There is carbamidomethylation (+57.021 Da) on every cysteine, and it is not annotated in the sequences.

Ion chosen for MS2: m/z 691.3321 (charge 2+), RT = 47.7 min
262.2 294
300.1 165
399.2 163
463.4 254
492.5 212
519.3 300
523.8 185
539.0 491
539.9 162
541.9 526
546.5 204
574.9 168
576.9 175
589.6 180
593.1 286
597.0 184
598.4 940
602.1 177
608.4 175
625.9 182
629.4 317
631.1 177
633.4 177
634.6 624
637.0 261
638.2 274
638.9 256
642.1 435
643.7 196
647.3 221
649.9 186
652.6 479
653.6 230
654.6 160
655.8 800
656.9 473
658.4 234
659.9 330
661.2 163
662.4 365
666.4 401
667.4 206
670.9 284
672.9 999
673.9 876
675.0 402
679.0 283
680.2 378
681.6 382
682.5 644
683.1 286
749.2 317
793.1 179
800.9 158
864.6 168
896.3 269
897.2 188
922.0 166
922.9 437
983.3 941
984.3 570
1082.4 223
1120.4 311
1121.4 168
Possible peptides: {"ADIVSFDDKESR": "high"}
Formula: C58H92N16O23; Precursor mass error: -1.8 ppm; Bonds covered: 8 of 11; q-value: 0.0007; From protein: Uncharacterized protein (A0A220K8L8); Position in protein: 116-127
Identified fragments:
y8: 983.3
y10 2+: 598.4
y11 2+: 655.8
prec-H2O 2+: 682.5
y8 isotope: 984.3
y9 2+: 541.9
y6: 749.2
b10: 1120.4
y4: 519.3
y2: 262.2
y7: 896.3
y9: 1082.4
y8 2+: 492.5
y7 isotope: 897.2
b6: 633.4
b10 isotope: 1121.4
b3: 300.1
b4: 399.2

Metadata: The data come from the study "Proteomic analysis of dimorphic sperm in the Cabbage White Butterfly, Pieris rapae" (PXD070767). Species of origin: Pieris rapae rapae. Recorded for this sample: health: wild-caught adult male. Digestion protease: trypsin. Instrument: Orbitrap Fusion Lumos; fragmentation: CID. Fragment m/z values are accurate only to about 0.5.